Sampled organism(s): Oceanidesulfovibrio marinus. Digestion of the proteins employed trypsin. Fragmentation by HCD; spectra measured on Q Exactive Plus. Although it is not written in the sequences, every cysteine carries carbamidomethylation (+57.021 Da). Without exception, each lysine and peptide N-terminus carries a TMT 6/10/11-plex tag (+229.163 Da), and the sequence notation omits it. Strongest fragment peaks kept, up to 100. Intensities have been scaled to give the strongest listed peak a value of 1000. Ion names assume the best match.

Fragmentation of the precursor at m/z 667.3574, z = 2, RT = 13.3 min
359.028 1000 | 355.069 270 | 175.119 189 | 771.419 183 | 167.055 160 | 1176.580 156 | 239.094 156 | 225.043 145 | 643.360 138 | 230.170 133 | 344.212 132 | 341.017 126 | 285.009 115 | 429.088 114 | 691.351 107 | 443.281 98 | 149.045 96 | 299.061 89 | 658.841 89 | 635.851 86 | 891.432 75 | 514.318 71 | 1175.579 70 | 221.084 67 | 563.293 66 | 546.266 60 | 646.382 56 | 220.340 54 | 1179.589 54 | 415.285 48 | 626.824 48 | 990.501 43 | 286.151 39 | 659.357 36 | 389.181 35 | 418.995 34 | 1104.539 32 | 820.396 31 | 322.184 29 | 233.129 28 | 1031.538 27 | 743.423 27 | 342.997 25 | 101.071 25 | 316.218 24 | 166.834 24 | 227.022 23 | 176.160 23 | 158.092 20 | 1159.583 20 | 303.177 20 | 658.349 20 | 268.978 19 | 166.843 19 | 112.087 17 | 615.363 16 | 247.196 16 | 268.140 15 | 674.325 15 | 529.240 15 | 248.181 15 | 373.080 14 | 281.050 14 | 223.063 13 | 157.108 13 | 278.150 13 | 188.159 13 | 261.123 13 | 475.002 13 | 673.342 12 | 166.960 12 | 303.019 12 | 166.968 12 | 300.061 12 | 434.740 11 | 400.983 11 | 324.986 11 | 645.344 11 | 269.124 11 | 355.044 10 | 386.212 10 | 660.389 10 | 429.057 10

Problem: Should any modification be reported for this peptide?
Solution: No, none to report.

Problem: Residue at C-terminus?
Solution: It is arginine (R).

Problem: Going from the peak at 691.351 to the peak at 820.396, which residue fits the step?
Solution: The spacing comes out at 129.045. That corresponds to glutamate (E), residue mass 129.043.

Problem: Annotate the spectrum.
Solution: 101.071: Q immonium, 112.087: R-NH3 immonium, 157.108: y1-H2O, 158.092: y1-NH3, 175.119: y1, 230.170: tag ion, 286.151: y2-NH3, 303.177: y2, 316.218: a1, 344.212: b1, 389.181: internal QPY, 415.285: a2, 443.281: b2, 514.318: b3, 546.266: y4-NH3, 563.293: y4, 615.363: a4, 643.360: b4, 658.349: precursor-H2O^2+, 658.841: precursor-NH3^2+, 674.325: y5-NH3, 691.351: y5, 743.423: a5, 771.419: b5, 820.396: y6, 891.432: y7, 990.501: y8, 1031.538: b7, 1159.583: b8

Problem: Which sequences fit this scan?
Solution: NVAEQPYQR
Certainty: 99%
Competing matches: -

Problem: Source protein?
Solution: beta-lactamase (DQK91_09490, A0A6P1ZGJ2), residues 268 to 276.

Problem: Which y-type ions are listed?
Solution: y1, y2, y4, y5, y6, y7 and y8.

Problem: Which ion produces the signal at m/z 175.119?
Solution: The ion y1 accounts for m/z 175.119: the last residue (R), charge 1+.

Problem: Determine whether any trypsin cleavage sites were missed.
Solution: Missed cleavages: none.